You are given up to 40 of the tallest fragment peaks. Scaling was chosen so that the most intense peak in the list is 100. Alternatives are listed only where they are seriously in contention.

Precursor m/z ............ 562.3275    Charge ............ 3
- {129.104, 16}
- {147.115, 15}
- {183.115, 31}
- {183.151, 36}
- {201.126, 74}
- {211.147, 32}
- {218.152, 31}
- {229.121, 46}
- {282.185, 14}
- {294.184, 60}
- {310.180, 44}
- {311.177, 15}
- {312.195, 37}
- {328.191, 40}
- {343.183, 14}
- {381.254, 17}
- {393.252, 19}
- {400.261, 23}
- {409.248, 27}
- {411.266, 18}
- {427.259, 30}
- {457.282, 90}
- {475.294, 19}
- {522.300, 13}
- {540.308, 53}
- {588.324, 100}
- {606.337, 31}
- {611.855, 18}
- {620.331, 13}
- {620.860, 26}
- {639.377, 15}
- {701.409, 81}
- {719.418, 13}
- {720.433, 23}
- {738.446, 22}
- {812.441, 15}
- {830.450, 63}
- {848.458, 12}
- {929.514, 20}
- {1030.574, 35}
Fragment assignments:
- 129.104: y1-H2O
- 147.115: y1
- 183.151: internal PL-CO
- 201.126: a2
- 211.147: internal PL
- 218.152: y2
- 229.121: b2
- 294.184: internal PLT-H2O
- 310.180: b3-H2O
- 312.195: internal PLT
- 328.191: b3
- 400.261: y4-H2O
- 409.248: b4-H2O
- 411.266: internal VPLT
- 427.259: b4
- 457.282: y5-H2O
- 475.294: y5
- 540.308: internal PLTVE
- 588.324: y6-H2O
- 606.337: y6
- 620.860: y12-H2O^2
- 701.409: y7-H2O
- 719.418: y7
- 720.433: b7-H2O
- 738.446: b7
- 830.450: y8-H2O
- 848.458: y8
- 929.514: y9-H2O
- 1030.574: y10-H2O
Rank 1: EVVVPLTVELMGTVAK [99%]
Mods: none
Source protein: Vascular endothelial growth factor B (VEGFB, P49765)
Residues: 51-66
Taxon: Homo sapiens

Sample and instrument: The sample under study is from Homo sapiens. The peptides result from digestion with trypsin. Dissociation method: HCD.